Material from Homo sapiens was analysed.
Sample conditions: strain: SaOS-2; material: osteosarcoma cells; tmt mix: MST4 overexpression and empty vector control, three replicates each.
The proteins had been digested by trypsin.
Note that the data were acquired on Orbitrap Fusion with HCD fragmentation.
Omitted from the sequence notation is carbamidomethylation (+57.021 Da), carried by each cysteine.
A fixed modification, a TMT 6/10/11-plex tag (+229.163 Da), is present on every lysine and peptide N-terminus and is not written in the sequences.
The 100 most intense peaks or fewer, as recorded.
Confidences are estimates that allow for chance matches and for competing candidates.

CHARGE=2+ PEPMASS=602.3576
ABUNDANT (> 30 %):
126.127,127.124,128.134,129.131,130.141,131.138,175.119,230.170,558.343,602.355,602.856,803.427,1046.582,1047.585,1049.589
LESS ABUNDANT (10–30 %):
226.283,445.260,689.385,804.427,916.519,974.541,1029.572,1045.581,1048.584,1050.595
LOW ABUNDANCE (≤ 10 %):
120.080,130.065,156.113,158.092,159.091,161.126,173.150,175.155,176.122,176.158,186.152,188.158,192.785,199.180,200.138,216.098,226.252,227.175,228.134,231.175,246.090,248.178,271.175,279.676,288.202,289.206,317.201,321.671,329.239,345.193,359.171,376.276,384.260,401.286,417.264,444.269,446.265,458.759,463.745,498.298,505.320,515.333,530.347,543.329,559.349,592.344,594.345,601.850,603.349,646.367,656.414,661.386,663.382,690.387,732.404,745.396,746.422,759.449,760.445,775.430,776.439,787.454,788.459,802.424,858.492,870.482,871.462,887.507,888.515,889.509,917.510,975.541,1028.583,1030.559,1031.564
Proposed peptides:
  SQLMNLIR (0.99)
Modified residues: only the fixed ones; Theoretical neutral mass: 1202.7008 Da; Precursor mass error: -0.1 ppm; Share of listed intensity explained: 71%; Bond coverage: 7 of 7; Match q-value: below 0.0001; Taxon: Homo sapiens; Measured neutral mass: 1202.701 Da; Order not fixed by the main ion series: none
Peaks accounted for: [(126.13, "tag reporter"), (127.12, "tag reporter"), (128.13, "tag reporter"), (129.13, "tag reporter"), (130.14, "tag reporter"), (131.14, "tag reporter"), (158.09, "y1-NH3"), (175.12, "y1"), (176.12, "y1 isotope"), (199.18, "int LI-CO"), (200.14, "int NL-CO"), (227.18, "int LI"), (228.13, "int NL"), (230.17, "whole tag"), (231.18, "whole tag isotope"), (246.09, "int MN"), (271.18, "y2-NH3"), (288.20, "y2"), (289.21, "a1"), (317.20, "b1"), (359.17, "int LMN"), (384.26, "y3-NH3"), (401.29, "y3"), (417.26, "a2"), (445.26, "b2"), (446.27, "b2 isotope"), (498.30, "y4-NH3"), (515.33, "y4"), (530.35, "a3"), (558.34, "b3"), (559.35, "b3 isotope"), (602.36, "p²⁺"), (602.86, "p²⁺ isotope"), (646.37, "y5"), (661.39, "a4"), (689.39, "b4"), (690.39, "b4 isotope"), (759.45, "y6"), (775.43, "a5"), (776.44, "a5 isotope"), (803.43, "b5"), (804.43, "b5 isotope"), (870.48, "y7-NH3"), (887.51, "y7"), (888.52, "a6"), (916.52, "b6")]